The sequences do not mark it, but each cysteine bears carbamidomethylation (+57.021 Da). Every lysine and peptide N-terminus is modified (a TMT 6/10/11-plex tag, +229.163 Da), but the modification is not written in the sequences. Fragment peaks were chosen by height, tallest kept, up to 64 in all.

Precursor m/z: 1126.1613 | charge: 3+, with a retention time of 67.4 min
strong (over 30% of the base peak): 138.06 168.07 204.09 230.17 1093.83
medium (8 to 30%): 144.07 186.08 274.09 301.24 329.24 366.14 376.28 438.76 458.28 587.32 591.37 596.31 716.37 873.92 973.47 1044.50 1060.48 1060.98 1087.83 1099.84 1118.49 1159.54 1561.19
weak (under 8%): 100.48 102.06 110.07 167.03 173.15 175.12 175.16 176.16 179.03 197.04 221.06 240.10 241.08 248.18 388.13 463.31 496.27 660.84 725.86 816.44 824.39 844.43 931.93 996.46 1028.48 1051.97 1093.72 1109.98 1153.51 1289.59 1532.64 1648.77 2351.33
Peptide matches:
#1 VEEEQEADEEDVS(ph)EEEAEDREGASK, almost certain, 99%
Mods: phosphorylation on S13
Calculated mass: 3375.4405 Da
Mass error: +6.4 ppm
Share of listed intensity explained: 40%
Cleavages seen: 16 of 24
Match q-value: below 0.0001
Source protein: Thioredoxin-related transmembrane protein 1 (Tmx1, Q8VBT0)
Protein positions: 233-257
Order not shown by the fragments: E9-D11, V12-E15, A17-E18, R20-E21, G22-A23
Marked peaks:
ion	m/z
intact tag	230.17
y17-H3PO4 2+ isotope	1060.98
y14-H3PO4 2+	873.92
y6 2+	438.76
b1	329.24
b8	1159.54
y17-H3PO4 2+	1060.48
b6	973.47
b4	716.37
b3	587.32
b2	458.28
b7	1044.50
y4	591.37
a1	301.24
y9 2+	596.31
y1	376.28
b5	844.43
b11	1532.64
y7 2+	496.27
y10 2+	660.84
y13-H3PO4 2+	824.39
y2	463.31
a5	816.44
y19-H3PO4 2+	1153.51
Imm-E	102.06
internal EEE	388.13

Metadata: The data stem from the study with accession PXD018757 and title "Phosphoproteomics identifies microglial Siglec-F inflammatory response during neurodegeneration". Organism(s): Mus musculus. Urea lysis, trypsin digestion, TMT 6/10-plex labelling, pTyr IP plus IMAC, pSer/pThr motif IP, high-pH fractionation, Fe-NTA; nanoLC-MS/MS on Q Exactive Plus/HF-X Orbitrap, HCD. Sample conditions: method: TMT labelled, phosphopeptide enrichment, LC-MS/MS. Digestion of the proteins employed trypsin. Peptides were fragmented with HCD.